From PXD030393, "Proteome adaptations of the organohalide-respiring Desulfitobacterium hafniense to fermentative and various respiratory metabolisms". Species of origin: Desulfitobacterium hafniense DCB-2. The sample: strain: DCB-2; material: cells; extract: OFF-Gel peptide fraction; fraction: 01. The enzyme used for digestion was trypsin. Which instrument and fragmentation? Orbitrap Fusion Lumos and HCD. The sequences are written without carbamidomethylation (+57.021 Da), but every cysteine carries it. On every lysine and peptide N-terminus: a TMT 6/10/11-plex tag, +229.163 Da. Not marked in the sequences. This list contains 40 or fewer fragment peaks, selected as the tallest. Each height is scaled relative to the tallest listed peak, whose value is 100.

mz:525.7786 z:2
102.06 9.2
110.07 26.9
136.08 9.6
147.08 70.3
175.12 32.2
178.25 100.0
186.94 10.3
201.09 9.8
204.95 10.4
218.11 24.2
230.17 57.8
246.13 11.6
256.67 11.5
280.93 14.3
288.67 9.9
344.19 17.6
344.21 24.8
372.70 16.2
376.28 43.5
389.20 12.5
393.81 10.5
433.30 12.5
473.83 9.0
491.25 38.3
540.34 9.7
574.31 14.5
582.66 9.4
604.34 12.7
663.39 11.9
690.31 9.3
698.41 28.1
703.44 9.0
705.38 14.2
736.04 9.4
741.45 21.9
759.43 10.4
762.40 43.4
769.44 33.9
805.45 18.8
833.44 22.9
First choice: NM[Oxidation]ITGAAQ, confident
Molecular formula: C40[13C]4H76N11[15N]O15S
Mass error: +4.6 ppm
Bond coverage: 7 of 7
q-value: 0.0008
Protein: Elongation factor Tu (tuf, B8G1W4)
Taxon: Desulfitobacterium hafniense
Peaks accounted for:
ion	m/z
y1	147.08
cleaved tag	230.17
b5	762.40
b2	491.25
b6-CH4SO	769.44
b5-CH4SO	698.41
b1	344.21
y2	218.11
b6	833.44
a6	805.45
b4	705.38
b3	604.34
y2-NH3	201.09
b3-CH4SO	540.34
y7-NH3	690.31